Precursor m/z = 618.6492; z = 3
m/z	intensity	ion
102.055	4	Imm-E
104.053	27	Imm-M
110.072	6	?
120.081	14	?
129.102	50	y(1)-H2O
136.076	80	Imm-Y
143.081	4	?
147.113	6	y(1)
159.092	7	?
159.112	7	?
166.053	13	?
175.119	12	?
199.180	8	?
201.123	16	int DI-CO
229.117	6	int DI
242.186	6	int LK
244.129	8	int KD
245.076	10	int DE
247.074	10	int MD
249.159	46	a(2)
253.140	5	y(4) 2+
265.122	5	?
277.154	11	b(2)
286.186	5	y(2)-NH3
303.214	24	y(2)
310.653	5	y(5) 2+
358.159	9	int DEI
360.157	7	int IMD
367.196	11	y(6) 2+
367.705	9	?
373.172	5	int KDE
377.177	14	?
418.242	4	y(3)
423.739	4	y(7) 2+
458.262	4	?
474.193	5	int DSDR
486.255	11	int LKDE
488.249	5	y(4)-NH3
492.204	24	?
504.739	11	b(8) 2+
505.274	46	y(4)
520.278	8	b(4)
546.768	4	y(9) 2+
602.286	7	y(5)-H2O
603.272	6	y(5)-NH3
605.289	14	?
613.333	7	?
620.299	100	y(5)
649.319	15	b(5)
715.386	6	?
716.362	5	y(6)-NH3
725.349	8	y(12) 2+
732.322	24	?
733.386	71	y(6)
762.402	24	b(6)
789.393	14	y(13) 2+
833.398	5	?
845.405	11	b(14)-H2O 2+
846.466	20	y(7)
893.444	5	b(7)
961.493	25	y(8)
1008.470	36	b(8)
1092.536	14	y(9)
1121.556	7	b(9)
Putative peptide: YLKDEIMDIIDSDRK
Assignment confidence: very strong
Monoisotopic mass: 1852.9241 Da | Precursor mass error: +0.9 ppm | Intensity explained: 82% | Backbone bonds with an ion: 13 of 14 | Species: Drosophila melanogaster

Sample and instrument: Material from Drosophila melanogaster was analysed. Digestion protease: trypsin. Which instrument and fragmentation? Q Exactive and HCD.